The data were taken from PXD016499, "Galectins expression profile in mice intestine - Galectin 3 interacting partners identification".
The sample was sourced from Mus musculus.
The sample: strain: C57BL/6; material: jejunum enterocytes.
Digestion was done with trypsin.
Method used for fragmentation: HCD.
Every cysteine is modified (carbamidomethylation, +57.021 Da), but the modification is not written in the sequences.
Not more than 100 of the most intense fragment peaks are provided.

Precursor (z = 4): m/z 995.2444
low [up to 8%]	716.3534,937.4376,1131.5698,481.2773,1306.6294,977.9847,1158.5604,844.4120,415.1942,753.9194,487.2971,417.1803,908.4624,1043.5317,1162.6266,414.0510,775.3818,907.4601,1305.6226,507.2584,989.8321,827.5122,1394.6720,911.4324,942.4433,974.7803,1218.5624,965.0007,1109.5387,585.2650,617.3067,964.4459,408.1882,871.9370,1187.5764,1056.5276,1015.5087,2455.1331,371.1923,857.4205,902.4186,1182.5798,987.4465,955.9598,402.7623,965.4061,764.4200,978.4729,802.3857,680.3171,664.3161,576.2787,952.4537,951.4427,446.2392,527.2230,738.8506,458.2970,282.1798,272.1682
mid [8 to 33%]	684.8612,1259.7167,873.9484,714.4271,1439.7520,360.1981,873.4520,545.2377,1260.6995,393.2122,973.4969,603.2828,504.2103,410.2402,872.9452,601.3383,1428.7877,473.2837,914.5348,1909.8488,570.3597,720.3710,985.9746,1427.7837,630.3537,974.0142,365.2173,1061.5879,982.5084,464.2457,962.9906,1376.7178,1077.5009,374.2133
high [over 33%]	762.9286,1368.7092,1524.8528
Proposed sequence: STWEVIQESEDFKQTTPM[+15.9949]TAQPPAPTFSLLQIGQR
Probability: 0.90
Modifications: oxidation on M18; Precursor error: -0.8 ppm; Share of listed intensity explained: 40%; Bonds covered: 16 of 34; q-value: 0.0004; Protein match: Calcium-activated chloride channel regulator 1 (Clca1, Q9D7Z6); Organism: Mus musculus; Measured neutral mass: 3976.948 Da
Fragment annotation: 360.1981 (y3); 371.1923 (internal IQE); 415.1942 (internal WEV); 417.1803 (internal PM[+15.9949]TA); 473.2837 (y4); 504.2103 (b4); 545.2377 (internal PM[+15.9949]TAQ); 585.2650 (b5-H2O); 601.3383 (y5); 603.2828 (b5); 630.3537 (y11^2+); 714.4271 (y6); 716.3534 (b6); 753.9194 (y14-H2O^2+); 762.9286 (y14^2+); 827.5122 (y7); 844.4120 (b7); 914.5348 (y8); 973.4969 (y26^3+); 1077.5009 (b18^2+); 1218.5624 (b21-H2O^2+); 1259.7167 (y11); 1427.7837 (y13); 1428.7877 (y13 isotope); 1524.8528 (y14); 1909.8488 (b16)